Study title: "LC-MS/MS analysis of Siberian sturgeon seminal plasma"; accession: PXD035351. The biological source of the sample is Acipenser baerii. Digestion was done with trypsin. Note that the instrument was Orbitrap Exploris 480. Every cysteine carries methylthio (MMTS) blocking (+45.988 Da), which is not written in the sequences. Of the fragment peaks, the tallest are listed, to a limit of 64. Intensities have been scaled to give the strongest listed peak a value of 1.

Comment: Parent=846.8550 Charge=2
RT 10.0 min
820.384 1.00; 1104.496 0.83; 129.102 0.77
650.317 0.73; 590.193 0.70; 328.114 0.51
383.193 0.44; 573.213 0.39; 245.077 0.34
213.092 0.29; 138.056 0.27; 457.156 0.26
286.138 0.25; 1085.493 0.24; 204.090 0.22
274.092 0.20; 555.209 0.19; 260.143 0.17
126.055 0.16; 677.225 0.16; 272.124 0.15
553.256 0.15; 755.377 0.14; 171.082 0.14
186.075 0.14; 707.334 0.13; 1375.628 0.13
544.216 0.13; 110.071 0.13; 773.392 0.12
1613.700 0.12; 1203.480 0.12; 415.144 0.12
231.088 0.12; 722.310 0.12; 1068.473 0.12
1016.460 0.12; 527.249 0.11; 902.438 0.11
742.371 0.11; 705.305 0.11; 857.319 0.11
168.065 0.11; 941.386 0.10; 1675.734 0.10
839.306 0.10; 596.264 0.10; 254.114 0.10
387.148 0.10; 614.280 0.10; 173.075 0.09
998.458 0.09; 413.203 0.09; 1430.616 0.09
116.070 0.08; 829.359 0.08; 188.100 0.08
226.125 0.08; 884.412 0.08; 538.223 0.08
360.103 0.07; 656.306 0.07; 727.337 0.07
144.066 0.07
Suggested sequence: ETMKPSVENSPDDED - 90%
Modifications: none
Monoisotopic mass: 1691.6832 Da
Error: +7.2 ppm
Precursor neutral mass: 1691.695 Da
Termini: one end was not made by the enzyme
Stretches of unproven order: E1-K4, P5-V7, P11-D13, E14-D15
Annotation: 590.193 -> y5, 245.077 -> y2-H2O, 1085.493 -> b10-H2O, 677.225 -> y6, 755.377 -> b7-H2O, 773.392 -> b7, 1203.480 -> y11, 1016.460 -> b9, 902.438 -> b8, 998.458 -> b9-H2O, 1430.616 -> b13, 884.412 -> b8-H2O, 360.103 -> y3-H2O, 656.306 -> b6-H2O